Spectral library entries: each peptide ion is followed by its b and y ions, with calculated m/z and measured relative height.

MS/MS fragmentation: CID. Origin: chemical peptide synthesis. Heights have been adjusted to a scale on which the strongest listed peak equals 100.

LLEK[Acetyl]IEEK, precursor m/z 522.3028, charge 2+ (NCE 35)
817.430=100.00 (y(6))
227.175=22.00 (b(2))
688.388=18.99 (y(5))
409.219=11.00 (y(6)^2+)
276.155=10.00 (y(2))
405.198=9.00 (y(3))
465.761=9.00 (y(7)^2+)
768.450=9.00 (b(6))
897.493=9.00 (b(7))
639.408=8.00 (b(5))
930.514=6.00 (y(7))
356.218=5.00 (b(3))
518.282=1.00 (y(4))

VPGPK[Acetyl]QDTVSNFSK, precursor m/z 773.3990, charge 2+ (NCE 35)
723.865=100.00 (y(13)^2+)
675.338=22.00 (y(12)^2+)
764.394=20.00 (b(7))
646.828=16.00 (y(11)^2+)
1349.670=12.00 (y(12))
582.288=11.00 (y(5))
897.431=9.00 (y(8))
782.404=8.00 (y(7))
964.510=8.00 (b(9))
1025.490=8.00 (y(9))
656.830=4.00 (b(12)^2+)
1165.585=4.00 (b(11))
1312.653=4.00 (b(12))
381.213=3.00 (y(3))
495.256=3.00 (y(4))
681.357=3.00 (y(6))
865.441=3.00 (b(8))
234.145=2.00 (y(2))
521.308=2.00 (b(5))
598.301=2.00 (y(10)^2+)
649.367=2.00 (b(6))
1051.542=2.00 (b(10))
1195.595=2.00 (y(10))
1292.648=2.00 (y(11))
1399.685=2.00 (b(13))
583.296=1.00 (b(11)^2+)

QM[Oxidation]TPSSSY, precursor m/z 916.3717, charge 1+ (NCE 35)
540.230=100.00 (y(5))
641.278=43.99 (y(6))
735.298=20.00 (b(7))
377.149=9.00 (b(3))
648.266=9.00 (b(6))
561.234=3.00 (b(5))
276.101=2.00 (b(2))
788.313=2.00 (y(7))

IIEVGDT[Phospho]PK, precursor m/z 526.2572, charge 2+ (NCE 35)
825.339=100.00 (y(7))
227.175=39.99 (b(2))
597.228=35.01 (y(5))
696.296=33.01 (y(6))
356.218=18.01 (b(3))
455.286=13.00 (b(4))
808.349=13.00 (b(7))
938.423=6.00 (y(8))
425.180=4.00 (y(3))
469.715=4.00 (y(8)^2+)
540.207=3.00 (y(4))
244.166=2.00 (y(2))
413.173=2.00 (y(7)^2+)
512.308=2.00 (b(5))
627.335=1.00 (b(6))

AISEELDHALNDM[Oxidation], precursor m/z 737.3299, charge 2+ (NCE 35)
1079.537=100.00 (b(10))
395.123=50.00 (y(3))
1193.580=41.99 (b(11))
281.080=24.00 (y(2))
1308.607=21.00 (b(12))
645.269=18.99 (y(11)^2+)
966.453=13.00 (b(9))
895.416=12.00 (b(8))
716.303=10.00 (y(6))
831.330=9.00 (y(7))
944.414=9.00 (y(8))
508.207=7.00 (y(4))
643.330=7.00 (b(6))
654.807=7.00 (b(12)^2+)
1289.531=7.00 (y(11))
579.244=6.00 (y(5))
530.246=5.00 (b(5))
1073.457=5.00 (y(9))
601.753=4.00 (y(10)^2+)
758.357=4.00 (b(7))
1202.499=3.00 (y(10))
597.293=2.00 (b(11)^2+)
272.160=1.00 (b(3))
401.203=1.00 (b(4))
472.711=1.00 (y(8)^2+)
540.272=1.00 (b(10)^2+)
701.811=1.00 (y(12)^2+)

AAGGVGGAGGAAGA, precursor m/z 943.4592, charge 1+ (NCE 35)
797.390=100.00 (b(12))
801.385=52.00 (y(12))
726.353=50.98 (b(11))
588.274=39.99 (y(9))
854.411=33.01 (b(13))
655.316=16.00 (b(10))
541.273=11.00 (b(8))
744.363=11.00 (y(11))
531.252=9.00 (y(8))
687.342=8.00 (y(10))
598.294=6.00 (b(9))
474.231=4.00 (y(7))
872.422=3.00 (y(13))
403.194=2.00 (y(6))
470.236=2.00 (b(7))

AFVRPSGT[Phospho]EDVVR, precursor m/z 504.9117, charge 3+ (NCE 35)
647.811=100.00 (y(11)^2+)
598.277=22.00 (y(10)^2+)
219.113=11.00 (b(2))
520.226=6.00 (y(9)^2+)
488.283=5.00 (y(4))
474.282=4.00 (b(4))
448.705=3.00 (b(8)^2+)
571.335=3.00 (b(5))
274.187=2.00 (y(2))
318.181=2.00 (b(3))
373.256=2.00 (y(3))
399.673=2.00 (y(6)^2+)
620.274=2.00 (b(11)^2+)
721.345=2.00 (y(12)^2+)
175.119=1.00 (y(1))
428.184=1.00 (y(7)^2+)
617.325=1.00 (y(5))
798.339=1.00 (y(6))

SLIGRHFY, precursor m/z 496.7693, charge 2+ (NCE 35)
396.711=100.00 (y(6)^2+)
406.232=89.01 (b(7)^2+)
679.331=50.98 (y(5))
664.389=50.00 (b(6))
792.415=43.99 (y(6))
329.150=26.00 (y(2))
201.123=18.01 (b(2))
182.081=12.00 (y(1))
332.698=12.00 (b(6)^2+)
453.253=9.00 (y(7)^2+)
811.457=9.00 (b(7))
466.208=7.00 (y(3))
527.330=6.00 (b(5))
314.207=4.00 (b(3))
340.169=4.00 (y(5)^2+)
311.658=2.00 (y(4)^2+)
622.310=2.00 (y(4))
371.229=1.00 (b(4))

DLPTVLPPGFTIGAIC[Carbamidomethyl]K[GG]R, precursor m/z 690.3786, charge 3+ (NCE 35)
772.424=100.00 (y(13)^2+)
715.882=87.49 (y(12)^2+)
639.371=31.24 (b(6))
921.009=31.24 (y(16)^2+)
526.287=18.75 (b(5))
821.958=12.50 (y(14)^2+)
872.482=12.50 (y(15)^2+)

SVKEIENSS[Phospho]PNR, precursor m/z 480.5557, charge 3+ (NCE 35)
442.169=100.00 (y(7)^2+)
627.280=26.00 (y(10)^2+)
386.215=15.00 (y(3))
377.648=9.00 (y(6)^2+)
320.626=8.00 (y(5)^2+)
686.372=8.00 (b(6))
187.108=6.00 (b(2))
343.690=6.00 (b(6)^2+)
400.711=6.00 (b(7)^2+)
444.245=6.00 (b(4))
553.213=6.00 (y(4))
557.329=6.00 (b(5))
640.245=5.00 (y(5))
754.288=4.00 (y(6))
527.726=3.00 (b(9)^2+)
800.415=3.00 (b(7))
193.611=2.00 (y(3)^2+)
175.119=1.00 (y(1))
289.162=1.00 (y(2))
563.232=1.00 (y(9)^2+)

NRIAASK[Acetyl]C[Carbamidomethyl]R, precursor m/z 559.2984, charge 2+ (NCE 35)
734.361=100.00 (y(6))
847.445=93.02 (y(7))
663.324=46.00 (y(5))
783.447=36.01 (b(7))
592.287=32.01 (y(4))
271.151=29.00 (b(2))
526.310=27.00 (b(5))
505.255=18.99 (y(3))
943.478=18.01 (b(8))
455.272=17.00 (b(4))
502.277=14.00 (y(8)^2+)
613.342=14.00 (b(6))
367.684=12.00 (y(6)^2+)
175.119=8.00 (y(1))
384.235=8.00 (b(3))
335.150=7.00 (y(2))
332.166=2.00 (y(5)^2+)
392.227=2.00 (b(7)^2+)
472.243=2.00 (b(8)^2+)
307.174=1.00 (b(6)^2+)
424.226=1.00 (y(7)^2+)